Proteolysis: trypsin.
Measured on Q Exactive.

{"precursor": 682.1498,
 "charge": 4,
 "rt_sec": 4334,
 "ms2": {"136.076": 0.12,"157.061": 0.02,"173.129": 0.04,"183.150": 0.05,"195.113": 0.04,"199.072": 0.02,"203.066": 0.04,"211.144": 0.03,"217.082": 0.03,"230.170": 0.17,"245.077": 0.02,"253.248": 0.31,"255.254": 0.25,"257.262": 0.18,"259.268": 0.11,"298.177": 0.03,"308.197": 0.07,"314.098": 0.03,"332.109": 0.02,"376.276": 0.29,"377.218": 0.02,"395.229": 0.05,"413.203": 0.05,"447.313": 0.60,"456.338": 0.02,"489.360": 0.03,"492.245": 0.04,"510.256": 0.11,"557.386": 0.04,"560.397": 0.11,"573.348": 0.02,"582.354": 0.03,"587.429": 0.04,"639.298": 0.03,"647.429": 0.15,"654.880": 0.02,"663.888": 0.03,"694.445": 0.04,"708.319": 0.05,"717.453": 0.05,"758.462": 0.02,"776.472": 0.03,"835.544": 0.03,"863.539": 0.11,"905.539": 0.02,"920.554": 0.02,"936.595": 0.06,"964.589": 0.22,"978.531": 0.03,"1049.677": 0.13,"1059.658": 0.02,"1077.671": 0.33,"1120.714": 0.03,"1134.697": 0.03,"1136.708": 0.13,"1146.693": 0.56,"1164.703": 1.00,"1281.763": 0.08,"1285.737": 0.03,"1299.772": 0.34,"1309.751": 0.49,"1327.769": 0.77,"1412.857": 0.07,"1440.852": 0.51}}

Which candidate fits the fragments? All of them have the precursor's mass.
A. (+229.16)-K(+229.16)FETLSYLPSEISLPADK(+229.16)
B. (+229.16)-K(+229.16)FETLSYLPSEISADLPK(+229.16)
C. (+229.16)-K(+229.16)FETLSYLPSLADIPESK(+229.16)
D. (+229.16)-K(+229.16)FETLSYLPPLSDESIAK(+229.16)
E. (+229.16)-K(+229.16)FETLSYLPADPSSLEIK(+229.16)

Choice D ((+229.16)-K(+229.16)FETLSYLPPLSDESIAK(+229.16)).

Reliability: firm
Ions assigned: Imm-Y at 136.076 | int LP-28 at 183.150 | int PP at 195.113 | int ES-18 at 199.072 | int SD at 203.066 | int LP at 211.144 | int ES at 217.082 | intact tag at 230.170 | int DE at 245.077 | int PLS at 298.177 | int LPP at 308.197 | int SDE-18 at 314.098 | int SDE at 332.109 | y1 at 376.276 | int PPLS at 395.229 | int PLSD at 413.203 | y2 at 447.313 | int PPLSD at 510.256 | y3 at 560.397 | b1 at 587.429 | int PPLSDE at 639.298 | y4 at 647.429 | y5-18 at 758.462 | y5 at 776.472 | a3 at 835.544 | b3 at 863.539 | a4 at 936.595 | b4 at 964.589 | y7 at 978.531 | a5 at 1049.677 | b5-18 at 1059.658 | b5 at 1077.671 | a6 at 1136.708 | b6-18 at 1146.693 | b6 at 1164.703 | a7 at 1299.772 | b7-18 at 1309.751 | b7 at 1327.769 | a8 at 1412.857 | b8 at 1440.852